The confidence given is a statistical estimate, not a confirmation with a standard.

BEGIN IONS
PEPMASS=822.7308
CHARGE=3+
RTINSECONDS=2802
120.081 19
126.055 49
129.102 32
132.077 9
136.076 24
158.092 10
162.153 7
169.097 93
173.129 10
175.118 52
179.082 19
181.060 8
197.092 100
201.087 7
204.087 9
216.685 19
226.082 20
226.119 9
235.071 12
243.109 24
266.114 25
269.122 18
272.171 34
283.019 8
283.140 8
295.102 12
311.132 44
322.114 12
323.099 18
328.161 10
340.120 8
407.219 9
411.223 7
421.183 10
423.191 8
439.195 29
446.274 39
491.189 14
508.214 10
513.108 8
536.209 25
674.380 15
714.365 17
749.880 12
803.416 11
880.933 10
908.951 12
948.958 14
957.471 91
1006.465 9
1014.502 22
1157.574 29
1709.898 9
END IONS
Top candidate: (fo)-PANQNPGNFANRPQEEVESIAR
Posterior probability: 75%
Measured neutral mass: 2465.171 Da
Matched peaks: 197.092 -> b2 | 169.097 -> a2 | 957.471 -> y17²⁺ | 175.118 -> y1 | 126.055 -> b1 | 311.132 -> b3 | 446.274 -> y4 | 439.195 -> b4 | 1157.574 -> y10 | 536.209 -> b5-NH3 | 243.109 -> internal-NQ | 1014.502 -> y18²⁺ | 120.081 -> Imm-F | 179.082 -> b2-H2O | 269.122 -> internal-NPG | 714.365 -> y12²⁺ | 674.380 -> y6 | 948.958 -> y17-NH3²⁺ | 749.880 -> y13²⁺ | 908.951 -> y16²⁺ | 803.416 -> y7 | 421.183 -> b4-H2O | 158.092 -> y1-NH3 | 226.119 -> internal-PQ | 283.140 -> a3

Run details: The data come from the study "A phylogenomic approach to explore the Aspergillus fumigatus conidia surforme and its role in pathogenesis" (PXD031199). Enzymatic digestion was performed using trypsin. The mass spectrometer used for acquisition was Q Exactive HF.